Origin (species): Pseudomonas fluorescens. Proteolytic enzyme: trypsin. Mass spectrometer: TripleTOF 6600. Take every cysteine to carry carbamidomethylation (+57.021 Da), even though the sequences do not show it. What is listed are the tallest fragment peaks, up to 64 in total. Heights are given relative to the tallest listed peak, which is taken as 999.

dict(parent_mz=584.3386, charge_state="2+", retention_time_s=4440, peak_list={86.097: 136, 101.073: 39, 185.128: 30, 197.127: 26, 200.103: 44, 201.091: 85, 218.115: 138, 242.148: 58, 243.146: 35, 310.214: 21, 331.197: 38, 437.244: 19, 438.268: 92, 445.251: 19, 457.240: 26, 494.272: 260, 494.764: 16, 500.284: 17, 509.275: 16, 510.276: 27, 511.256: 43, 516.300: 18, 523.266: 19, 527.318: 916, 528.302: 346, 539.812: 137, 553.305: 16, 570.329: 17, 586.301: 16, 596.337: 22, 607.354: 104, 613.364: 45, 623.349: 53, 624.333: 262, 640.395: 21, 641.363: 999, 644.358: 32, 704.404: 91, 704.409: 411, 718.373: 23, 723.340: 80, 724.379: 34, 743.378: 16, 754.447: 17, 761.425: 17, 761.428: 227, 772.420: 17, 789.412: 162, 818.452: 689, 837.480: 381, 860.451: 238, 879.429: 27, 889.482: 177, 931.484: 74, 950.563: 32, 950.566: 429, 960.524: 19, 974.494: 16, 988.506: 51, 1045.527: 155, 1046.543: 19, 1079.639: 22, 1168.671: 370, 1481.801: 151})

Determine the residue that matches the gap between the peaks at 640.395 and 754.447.
Subtraction gives 114.052, which matches the residue mass of asparagine (N) (114.043).

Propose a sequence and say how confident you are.
IAASANIPVIQA (confidence 0.99)

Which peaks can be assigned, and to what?
641.363 b7, 527.318 y5, 950.566 b10, 837.480 b9, 624.333 b7-NH3, 218.115 y2, 86.097 L/I immonium, 438.268 int PVIQ, 201.091 y2-NH3, 242.148 int IQ, 623.349 b7-H2O, 613.364 a7, 200.103 y2-H2O, 511.256 b6-NH3, 331.197 y3, 185.128 b2, 197.127 int PV, 640.395 y6, 310.214 int IPV, 754.447 y7

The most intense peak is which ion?
m/z: 641.363 | Ion: b7 | Description: the first 7 residues (IAASANI), charge 1+

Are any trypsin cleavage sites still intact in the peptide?
Missed cleavages: none.

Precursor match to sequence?
Using the theoretical m/z of 584.3402, one obtains an error of -2.8 ppm.

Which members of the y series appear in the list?
y2, y3, y5, y6 and y7.